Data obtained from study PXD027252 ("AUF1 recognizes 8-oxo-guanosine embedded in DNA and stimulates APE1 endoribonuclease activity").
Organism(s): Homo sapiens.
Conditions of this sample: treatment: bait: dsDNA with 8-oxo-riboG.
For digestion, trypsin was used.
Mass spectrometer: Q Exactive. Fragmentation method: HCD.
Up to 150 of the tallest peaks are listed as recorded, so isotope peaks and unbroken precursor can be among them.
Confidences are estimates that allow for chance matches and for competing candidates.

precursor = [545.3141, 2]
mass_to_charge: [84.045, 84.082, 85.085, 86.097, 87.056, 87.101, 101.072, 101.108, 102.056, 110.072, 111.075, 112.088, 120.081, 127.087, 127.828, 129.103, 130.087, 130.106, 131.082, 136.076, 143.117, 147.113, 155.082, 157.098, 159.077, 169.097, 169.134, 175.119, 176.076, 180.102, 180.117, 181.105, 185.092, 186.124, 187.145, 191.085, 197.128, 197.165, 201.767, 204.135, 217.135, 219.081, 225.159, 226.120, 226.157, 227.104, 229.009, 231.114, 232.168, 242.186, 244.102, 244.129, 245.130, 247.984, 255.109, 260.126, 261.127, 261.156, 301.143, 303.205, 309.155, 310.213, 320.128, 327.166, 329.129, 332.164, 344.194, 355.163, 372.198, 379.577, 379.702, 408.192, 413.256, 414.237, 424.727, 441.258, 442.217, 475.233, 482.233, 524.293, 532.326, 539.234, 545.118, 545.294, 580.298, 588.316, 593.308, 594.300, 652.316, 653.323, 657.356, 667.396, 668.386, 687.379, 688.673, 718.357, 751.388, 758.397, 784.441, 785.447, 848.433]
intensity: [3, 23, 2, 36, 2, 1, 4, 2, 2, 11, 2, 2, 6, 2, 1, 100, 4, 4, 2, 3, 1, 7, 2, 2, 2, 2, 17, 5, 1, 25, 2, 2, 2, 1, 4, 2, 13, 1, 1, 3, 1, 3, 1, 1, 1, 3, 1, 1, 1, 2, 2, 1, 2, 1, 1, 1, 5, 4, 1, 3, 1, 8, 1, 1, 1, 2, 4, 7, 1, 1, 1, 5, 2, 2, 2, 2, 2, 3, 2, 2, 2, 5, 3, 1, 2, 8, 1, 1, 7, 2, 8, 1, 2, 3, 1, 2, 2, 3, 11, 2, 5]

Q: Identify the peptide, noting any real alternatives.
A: IKPVLMM(+15.99)NK
Conf.: very likely, 95%
Next best: none close

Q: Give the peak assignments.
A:
* 129.103 = y(1)-18
* 86.097 = imm. L/I
* 84.082 = imm. K-17
* 784.441 = y(7)-64
* 588.316 = y(5)-64
* 652.316 = y(5)
* 147.113 = y(1)
* 408.192 = y(3)
* 539.234 = y(4)
* 848.433 = y(7)
* 130.087 = y(1)-17
* 344.194 = y(3)-64
* 261.156 = y(2)
* 130.106 = y(1)-18 isotope
* 475.233 = y(4)-64
* 242.186 = b(2)
* 653.323 = y(5) isotope
* 101.108 = imm. K
* 87.056 = imm. N
* 751.388 = y(6)
* 785.447 = y(7)-64 isotope
* 85.085 = imm. K-17 isotope
* 424.727 = y(7)^2+
* 87.101 = imm. L/I isotope
* 244.129 = y(2)-17
* 225.159 = b(2)-17